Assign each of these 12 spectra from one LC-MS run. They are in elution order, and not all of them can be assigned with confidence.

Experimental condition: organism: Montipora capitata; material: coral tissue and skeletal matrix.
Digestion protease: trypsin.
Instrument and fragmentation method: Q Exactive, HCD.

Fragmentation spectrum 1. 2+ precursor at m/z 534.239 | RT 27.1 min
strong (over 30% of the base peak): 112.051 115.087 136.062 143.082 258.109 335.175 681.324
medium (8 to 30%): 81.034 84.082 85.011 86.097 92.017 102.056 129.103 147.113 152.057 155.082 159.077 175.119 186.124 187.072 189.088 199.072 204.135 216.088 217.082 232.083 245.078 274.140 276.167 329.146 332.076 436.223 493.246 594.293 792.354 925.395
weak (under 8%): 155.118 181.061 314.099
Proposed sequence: AADESTGTMGK, 0.99
Formula: C41H70N12O19S
Calculated monoisotopic mass: 1066.4601 Da
Observed mass: 1066.463 Da
Cleavage: one end was not made by the enzyme
Fragment annotation: imm. K-NH3 (84.082), imm. E (102.056), a2 (115.087), y1-H2O (129.103), b2 (143.082), y1 (147.113), int. TG (159.077), y2-H2O (186.124), int. AD (187.072), int. ST (189.088), int. ES-H2O (199.072), y2 (204.135), int. ES (217.082), int. DE (245.078), b3 (258.109), y3 (335.175), y4 (436.223), y5 (493.246), y6 (594.293), y7 (681.324), y8-H2O (792.354), y9 (925.395)

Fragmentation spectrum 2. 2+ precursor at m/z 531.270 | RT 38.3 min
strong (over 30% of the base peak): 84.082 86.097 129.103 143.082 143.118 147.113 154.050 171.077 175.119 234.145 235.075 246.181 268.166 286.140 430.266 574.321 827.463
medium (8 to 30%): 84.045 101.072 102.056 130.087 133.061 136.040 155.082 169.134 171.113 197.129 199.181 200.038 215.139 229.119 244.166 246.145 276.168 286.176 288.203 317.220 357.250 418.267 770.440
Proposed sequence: SM[+15.9949]GPVGSPVSK, 0.99
Formula: C44H76N12O16S
Calculated monoisotopic mass: 1060.5223 Da
Observed mass: 1060.525 Da
Cleavage: one end was not made by the enzyme
Fragment annotation: imm. K-NH3 (84.082), y1-H2O (129.103), y1-NH3 (130.087), y1 (147.113), b2-CH4SO (171.077), y2 (234.145), b2 (235.075), y4 (430.266), y6 (574.321), y8 (770.440), y9 (827.463)

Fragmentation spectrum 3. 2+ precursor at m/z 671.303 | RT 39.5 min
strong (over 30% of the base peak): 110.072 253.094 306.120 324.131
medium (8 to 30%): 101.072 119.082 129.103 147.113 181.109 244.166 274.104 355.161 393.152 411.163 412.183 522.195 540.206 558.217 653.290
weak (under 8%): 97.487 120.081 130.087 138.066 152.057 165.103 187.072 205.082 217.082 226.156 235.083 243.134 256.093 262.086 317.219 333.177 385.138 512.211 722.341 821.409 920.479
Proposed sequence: DGTM[+15.9949]TVTASEGEK, 0.45 or SEGTM[+15.9949]WINMEK, 0.05 or something else, 0.50
More than one peptide fits the precursor and some of the fragments.
Observed mass: 1340.591 Da
Fragment annotation under the best match: y1-H2O (129.103), y1-NH3 (130.087), y1 (147.113), b3-H2O (256.093), b3 (274.104), y3 (333.177), b5 (522.195)

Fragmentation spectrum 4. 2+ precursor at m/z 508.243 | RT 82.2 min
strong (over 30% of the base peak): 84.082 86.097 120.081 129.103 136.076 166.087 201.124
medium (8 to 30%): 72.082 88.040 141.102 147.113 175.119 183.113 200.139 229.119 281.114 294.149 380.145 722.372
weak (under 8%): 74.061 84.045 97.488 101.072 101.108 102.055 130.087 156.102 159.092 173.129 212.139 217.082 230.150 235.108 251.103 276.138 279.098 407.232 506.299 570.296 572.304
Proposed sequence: KLGDASYDF, 0.65 or something else, 0.35
Observed mass: 1014.471 Da
Fragment annotation: imm. K-NH3 (84.082), imm. L/I (86.097), imm. D (88.040), a1 (101.108), imm. F (120.081), imm. Y (136.076), y1 (166.087), y2 (281.114), b6 (572.304)

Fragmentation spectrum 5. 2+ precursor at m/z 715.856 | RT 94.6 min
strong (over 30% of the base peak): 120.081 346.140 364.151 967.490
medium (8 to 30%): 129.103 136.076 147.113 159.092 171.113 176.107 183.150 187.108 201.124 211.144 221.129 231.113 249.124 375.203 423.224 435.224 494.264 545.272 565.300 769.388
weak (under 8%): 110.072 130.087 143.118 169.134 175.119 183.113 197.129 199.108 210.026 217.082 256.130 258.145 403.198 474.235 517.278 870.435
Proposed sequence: FTDVPTGFAAFEK as its M+1 isotope, 0.99
Formula: C68H96N14O20
Calculated monoisotopic mass: 1428.6925 Da
Observed mass: 1429.697 Da (M+1 peak)
Fragment annotation: imm. F (120.081), y1-H2O (129.103), y1-NH3 (130.087), y1 (147.113), int. VP-CO (169.134), int. PT-CO (171.113), int. VP (197.129), int. PT (199.108), int. TD (217.082), a2 (221.129), b2-H2O (231.113), b2 (249.124), int. PTG (256.130), y2-H2O (258.145), b3-H2O (346.140), b3 (364.151), int. PTGF (403.198), y3 (423.224), int. PTGFA (474.235), y4 (494.264), int. PTGFAA (545.272), y5 (565.300), y7 (769.388), y8 (870.435), y9 (967.490)

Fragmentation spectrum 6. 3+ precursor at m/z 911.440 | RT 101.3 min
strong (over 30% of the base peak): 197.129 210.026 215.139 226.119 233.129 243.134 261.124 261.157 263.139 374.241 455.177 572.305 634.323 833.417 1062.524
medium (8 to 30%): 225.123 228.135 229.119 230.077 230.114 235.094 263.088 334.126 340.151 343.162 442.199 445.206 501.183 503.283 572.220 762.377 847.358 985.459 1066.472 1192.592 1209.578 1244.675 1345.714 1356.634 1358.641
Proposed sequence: ELDDLNERLEEQGGATQAQMELNK as its M+1 isotope, 0.90
Formula: C111H183N33O45S
Calculated monoisotopic mass: 2730.2767 Da
Observed mass: 2731.298 Da (M+1 peak)
Fragment annotation: a2 (215.139), b2-H2O (225.123), int. LN (228.135), int. LD (229.119), int. TQ (230.114), b2 (243.134), y2 (261.157), b3-H2O (340.151), int. DLN (343.162), y3 (374.241), b4-H2O (455.177), y4 (503.283), y5 (634.323), y6 (762.377), y7 (833.417), b8 (985.459), y9 (1062.524), b10-H2O (1209.578), b11 (1356.634), y13-NH3 (1358.641)

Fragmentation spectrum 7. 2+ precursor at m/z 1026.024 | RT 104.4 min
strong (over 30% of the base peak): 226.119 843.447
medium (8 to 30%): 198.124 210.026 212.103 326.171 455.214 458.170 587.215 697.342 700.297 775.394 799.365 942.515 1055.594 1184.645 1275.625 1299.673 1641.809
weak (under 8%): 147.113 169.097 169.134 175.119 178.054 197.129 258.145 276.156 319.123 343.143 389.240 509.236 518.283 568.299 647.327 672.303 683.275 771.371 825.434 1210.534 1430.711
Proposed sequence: ALPQPNMDELVPVEELEK, 0.99
Formula: C90H147N21O31S
Calculated monoisotopic mass: 2050.0293 Da
Observed mass: 2050.033 Da
Cleavage: one end was not made by the enzyme
Fragment annotation: y1 (147.113), int. VP-CO (169.134), int. VP (197.129), int. PQ-CO (198.124), int. PN (212.103), int. PQ (226.119), y2-H2O (258.145), y2 (276.156), int. PVE (326.171), int. PNM (343.143), y3 (389.240), int. PVEE (455.214), int. PNMD (458.170), y4 (518.283), int. PVEEL (568.299), int. PNMDE (587.215), y5 (647.327), int. PVEELE (697.342), int. PNMDEL (700.297), y7-H2O (825.434), y7 (843.447), y8 (942.515), y9 (1055.594), y10 (1184.645), y11 (1299.673), y12 (1430.711), y14 (1641.809)

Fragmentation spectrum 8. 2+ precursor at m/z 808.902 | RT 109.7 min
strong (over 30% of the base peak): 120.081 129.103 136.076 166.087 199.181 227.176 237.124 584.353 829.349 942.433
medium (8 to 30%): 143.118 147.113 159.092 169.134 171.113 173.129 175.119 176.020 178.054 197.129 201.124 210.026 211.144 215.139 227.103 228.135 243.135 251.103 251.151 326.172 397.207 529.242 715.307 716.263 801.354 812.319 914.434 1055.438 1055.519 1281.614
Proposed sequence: ILNGEYDHLPEVAF, 0.85 or something else, 0.15
Formula: C75H109N17O23
Calculated monoisotopic mass: 1615.7882 Da
Observed mass: 1615.789 Da
Cleavage: one end was not made by the enzyme
Fragment annotation: imm. F (120.081), imm. Y (136.076), int. VA-CO (143.118), y1 (166.087), int. VA (171.113), a2 (199.181), int. LP (211.144), int. PE (227.103), b2 (227.176), int. LN (228.135), y2 (237.124), int. HL (251.151), int. PEV (326.172), int. PEVA (397.207), int. YDHL (529.242), a8 (914.434), b8 (942.433), b9 (1055.519), b11 (1281.614)

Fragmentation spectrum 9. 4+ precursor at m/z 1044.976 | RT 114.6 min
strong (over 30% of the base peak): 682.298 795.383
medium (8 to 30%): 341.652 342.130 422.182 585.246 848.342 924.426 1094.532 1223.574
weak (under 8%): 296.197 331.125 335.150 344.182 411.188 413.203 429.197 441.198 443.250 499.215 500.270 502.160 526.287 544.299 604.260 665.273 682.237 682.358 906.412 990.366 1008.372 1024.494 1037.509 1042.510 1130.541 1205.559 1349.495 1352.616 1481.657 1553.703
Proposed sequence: VTLETPDGTQSFDC[+57.0215]PEDVYILDQAEEEGLELPYSC[+57.0215]R as its M+1 isotope, 0.90
Formula: C179H271N43O68S2
Calculated monoisotopic mass: 4174.8511 Da
Observed mass: 4175.875 Da (M+1 peak)
Fragment annotation: b3-H2O (296.197), y2 (335.150), y5 2+ (341.652), int. PED (342.130), int. TLE (344.182), y3 (422.182), int. EEGL (429.197), int. PEDV (441.198), b4 (443.250), int. PDGTQ (499.215), int. DC[+57.0215]PE (502.160), b5-H2O (526.287), b5 (544.299), y4 (585.246), int. PEDVY (604.260), y5-NH3 (665.273), y5 (682.298), y6 (795.383), y7-H2O (906.412), y7 (924.426), b10-H2O (1024.494), y8 (1037.509), b10 (1042.510), y9 (1094.532), y10-H2O (1205.559), y10 (1223.574), y11 (1352.616), y12 (1481.657)

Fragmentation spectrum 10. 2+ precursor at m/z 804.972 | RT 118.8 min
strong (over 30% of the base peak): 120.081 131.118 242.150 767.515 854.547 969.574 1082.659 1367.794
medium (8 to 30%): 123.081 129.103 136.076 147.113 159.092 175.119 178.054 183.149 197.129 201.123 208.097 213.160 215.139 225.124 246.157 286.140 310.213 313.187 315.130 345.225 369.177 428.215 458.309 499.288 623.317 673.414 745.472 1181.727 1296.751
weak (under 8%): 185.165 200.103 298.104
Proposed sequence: LQADVLN[+0.9840]SPLVLVAR, 0.99
Formula: C72H125N19O22
Calculated monoisotopic mass: 1607.9247 Da
Observed mass: 1607.929 Da
Fragment annotation: y1 (175.119), int. VL-CO (185.165), int. QA (200.103), int. VL (213.160), b2-NH3 (225.124), b2 (242.150), y2 (246.157), int. ADV (286.140), int. PLV (310.213), b3 (313.187), int. QAD (315.130), y3 (345.225), b4 (428.215), y4 (458.309), y7 (767.515), y8 (854.547), y9 (969.574), y10 (1082.659), y11 (1181.727), y12 (1296.751), y13 (1367.794)

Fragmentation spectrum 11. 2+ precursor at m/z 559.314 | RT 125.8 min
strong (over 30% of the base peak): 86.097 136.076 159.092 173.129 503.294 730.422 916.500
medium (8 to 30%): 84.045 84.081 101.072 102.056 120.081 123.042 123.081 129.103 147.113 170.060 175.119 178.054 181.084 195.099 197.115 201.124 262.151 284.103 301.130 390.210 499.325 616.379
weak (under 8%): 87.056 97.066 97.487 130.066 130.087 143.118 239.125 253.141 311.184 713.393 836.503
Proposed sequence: SIWNILQSR as its M+1 isotope, 0.98
Formula: C50H81N15O14
Calculated monoisotopic mass: 1115.6087 Da
Observed mass: 1116.613 Da (M+1 peak)
Fragment annotation: imm. Q-NH3 (84.045), imm. L/I (86.097), imm. N (87.056), imm. Q (101.072), imm. W (159.092), a2 (173.129), y1 (175.119), b2 (201.124), y2 (262.151), int. WN (301.130), y3 (390.210), y4 (503.294), y5 (616.379), y6-NH3 (713.393), y6 (730.422), y7 (916.500)

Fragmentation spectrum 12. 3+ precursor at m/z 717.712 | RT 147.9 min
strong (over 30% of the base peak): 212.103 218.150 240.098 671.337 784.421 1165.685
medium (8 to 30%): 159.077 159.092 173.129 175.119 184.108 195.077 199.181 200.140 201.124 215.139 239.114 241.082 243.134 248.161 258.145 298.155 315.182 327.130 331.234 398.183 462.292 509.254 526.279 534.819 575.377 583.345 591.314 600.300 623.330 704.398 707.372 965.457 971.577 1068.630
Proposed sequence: EQSDPNWKPPPEAVITLTK as its M+1 isotope, 0.90
Formula: C97H152N24O31
Calculated monoisotopic mass: 2149.1055 Da
Observed mass: 2150.114 Da (M+1 peak)
Fragment annotation: imm. W (159.092), b2-H2O (240.098), b2-NH3 (241.082), y2 (248.161), b3-H2O (327.130), int. PNW (398.183), y4 (462.292), int. PNWK (526.279), y10 2+ (534.819), y5 (575.377), y11 2+ (583.345), int. PPPEAV (591.314), int. PNWKP (623.330), y9 (971.577), y10 (1068.630), y11 (1165.685)